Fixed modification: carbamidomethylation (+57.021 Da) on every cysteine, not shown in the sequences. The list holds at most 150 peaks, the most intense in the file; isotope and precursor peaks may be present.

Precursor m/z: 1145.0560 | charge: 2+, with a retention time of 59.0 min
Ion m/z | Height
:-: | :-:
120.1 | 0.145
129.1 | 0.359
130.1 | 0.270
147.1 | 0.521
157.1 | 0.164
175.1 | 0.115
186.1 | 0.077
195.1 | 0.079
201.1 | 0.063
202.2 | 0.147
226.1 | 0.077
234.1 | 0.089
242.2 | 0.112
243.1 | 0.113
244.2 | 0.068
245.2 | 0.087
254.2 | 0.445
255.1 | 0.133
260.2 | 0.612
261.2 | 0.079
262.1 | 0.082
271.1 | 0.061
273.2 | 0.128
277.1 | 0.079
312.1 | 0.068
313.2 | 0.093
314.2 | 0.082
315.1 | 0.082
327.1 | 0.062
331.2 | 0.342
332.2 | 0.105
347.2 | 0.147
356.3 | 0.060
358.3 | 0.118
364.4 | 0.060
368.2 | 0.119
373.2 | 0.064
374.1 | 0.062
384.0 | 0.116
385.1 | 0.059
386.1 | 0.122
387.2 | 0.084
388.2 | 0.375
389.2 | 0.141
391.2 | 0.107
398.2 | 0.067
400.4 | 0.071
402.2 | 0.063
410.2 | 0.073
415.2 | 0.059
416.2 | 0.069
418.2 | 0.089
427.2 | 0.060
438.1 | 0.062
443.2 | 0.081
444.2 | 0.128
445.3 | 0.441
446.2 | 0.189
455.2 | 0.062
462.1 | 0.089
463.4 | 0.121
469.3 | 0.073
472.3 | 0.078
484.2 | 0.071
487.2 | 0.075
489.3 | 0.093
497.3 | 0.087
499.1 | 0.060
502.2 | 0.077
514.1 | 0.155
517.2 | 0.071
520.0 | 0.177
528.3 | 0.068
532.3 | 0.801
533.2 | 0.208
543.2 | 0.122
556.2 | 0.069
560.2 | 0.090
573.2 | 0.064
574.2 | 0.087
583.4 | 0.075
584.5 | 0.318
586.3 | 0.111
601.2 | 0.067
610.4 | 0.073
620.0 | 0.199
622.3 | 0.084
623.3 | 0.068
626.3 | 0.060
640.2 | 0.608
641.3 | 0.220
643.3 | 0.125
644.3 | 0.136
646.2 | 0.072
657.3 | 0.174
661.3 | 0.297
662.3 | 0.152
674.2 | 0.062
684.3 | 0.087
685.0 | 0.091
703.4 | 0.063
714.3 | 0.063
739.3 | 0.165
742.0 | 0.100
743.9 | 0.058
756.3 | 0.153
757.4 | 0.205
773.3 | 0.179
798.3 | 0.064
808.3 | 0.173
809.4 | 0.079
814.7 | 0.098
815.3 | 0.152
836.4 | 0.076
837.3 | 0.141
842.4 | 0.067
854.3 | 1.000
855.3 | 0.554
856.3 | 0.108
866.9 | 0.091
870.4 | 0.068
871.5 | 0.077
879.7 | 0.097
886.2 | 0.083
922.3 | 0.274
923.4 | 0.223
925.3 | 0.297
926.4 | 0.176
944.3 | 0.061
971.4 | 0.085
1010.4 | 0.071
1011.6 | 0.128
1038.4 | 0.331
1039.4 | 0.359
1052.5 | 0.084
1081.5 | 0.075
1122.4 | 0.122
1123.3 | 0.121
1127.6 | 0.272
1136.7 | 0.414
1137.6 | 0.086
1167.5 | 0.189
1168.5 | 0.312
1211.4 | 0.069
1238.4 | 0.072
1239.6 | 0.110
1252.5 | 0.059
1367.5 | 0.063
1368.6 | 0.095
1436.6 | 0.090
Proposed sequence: RPPSSDVDAIEAENFESGGALK
Match confidence: 99%
Runners-up: nothing close
Modifications: none; Monoisotopic mass: 2288.0921 Da; Mass error: +2.3 ppm; Explained intensity: 49%; Measured neutral mass: 2288.097 Da; Stretches of unproven order: R1-P2, P3-S4, S5-D6, A12-E13
Fragment annotation: 120.1 = Imm-F, 129.1 = a_1, 147.1 = y_1, 226.1 = a_2, 242.2 = y_2-18, 243.1 = y_2-17, 254.2 = b_2, 260.2 = y_2, 313.2 = y_3-18, 331.2 = y_3, 388.2 = y_4, 389.2 = y_4+i, 410.2 = a_4, 427.2 = y_5-18, 438.1 = b_4, 445.3 = y_5, 497.3 = a_5, 532.3 = y_6, 533.2 = y_6+i, 584.5 = b_11^2, 622.3 = b_6-18, 626.3 = y_12^2, 640.2 = b_6, 641.3 = b_6+i, 643.3 = y_7-18, 644.3 = y_7-17, 661.3 = y_7, 662.3 = y_7+i, 739.3 = b_7, 808.3 = y_8, 809.4 = y_8+i, 836.4 = b_8-18, 837.3 = b_8-17, 854.3 = b_8, 855.3 = b_8+i, 922.3 = y_9, 925.3 = b_9, 926.4 = b_9+i, 1010.4 = a_10, 1038.4 = b_10, 1122.4 = y_11, 1167.5 = b_11, 1367.5 = b_13

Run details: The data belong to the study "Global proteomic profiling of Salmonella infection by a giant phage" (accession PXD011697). Sample origin: Salmonella phage SPN3US. Sample conditions: material: cells; medium: M9CA medium with glucose. Protease: trypsin. For these measurements the instrument was Orbitrap Fusion Lumos. Low-resolution MS/MS; allow 0.5 m/z on fragment masses.